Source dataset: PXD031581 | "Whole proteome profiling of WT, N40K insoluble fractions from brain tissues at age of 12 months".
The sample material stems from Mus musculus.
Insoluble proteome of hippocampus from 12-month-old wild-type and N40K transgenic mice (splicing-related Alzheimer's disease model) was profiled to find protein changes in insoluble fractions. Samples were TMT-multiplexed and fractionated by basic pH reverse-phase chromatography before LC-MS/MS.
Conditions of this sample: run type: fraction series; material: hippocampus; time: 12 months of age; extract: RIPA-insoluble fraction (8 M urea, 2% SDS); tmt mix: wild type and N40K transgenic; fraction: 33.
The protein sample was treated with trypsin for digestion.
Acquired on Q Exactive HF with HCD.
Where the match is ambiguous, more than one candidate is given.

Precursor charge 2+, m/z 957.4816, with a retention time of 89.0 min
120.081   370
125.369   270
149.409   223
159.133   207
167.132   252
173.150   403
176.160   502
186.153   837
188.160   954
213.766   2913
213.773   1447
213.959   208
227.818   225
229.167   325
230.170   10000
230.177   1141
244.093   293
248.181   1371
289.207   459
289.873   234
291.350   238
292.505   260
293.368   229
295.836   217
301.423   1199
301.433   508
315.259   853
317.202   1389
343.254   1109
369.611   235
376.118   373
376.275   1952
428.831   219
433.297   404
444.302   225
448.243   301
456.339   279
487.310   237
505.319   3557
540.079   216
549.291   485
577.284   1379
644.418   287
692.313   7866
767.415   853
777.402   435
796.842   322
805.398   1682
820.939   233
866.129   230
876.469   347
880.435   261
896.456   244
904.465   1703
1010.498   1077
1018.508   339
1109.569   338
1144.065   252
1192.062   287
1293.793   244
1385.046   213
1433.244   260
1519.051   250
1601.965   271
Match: [TMT6plex]-SMEDLVNEFDEK[TMT6plex] - 0.99
Modified residues: a TMT 6/10/11-plex tag on the N-terminus and a TMT 6/10/11-plex tag on K12 | Calculated mass: 1912.9494 Da | Error: -0.4 ppm | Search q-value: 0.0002 | Protein match: Fasciculation and elongation protein zeta-1 (Fez1, Q8K0X8) | Protein positions: 58-69 | Organism: Mus musculus | Order not shown by the fragments: F9-D10
Peak labels: 230.170: cleaved tag | 692.313: b4 | 505.319: y2 | 376.275: y1 | 904.465: b6 | 805.398: b5 | 317.202: b1 | 577.284: b3 | 1010.498: y6 | 767.415: y4 | 549.291: a3 | 289.207: a1 | 777.402: a5 | 376.118: MED internal | 120.081: imm. F | 876.469: a6 | 1018.508: b7 | 1109.569: y7 | 448.243: b2 | 244.093: NE internal | 896.456: y5 | 487.310: y2-H2O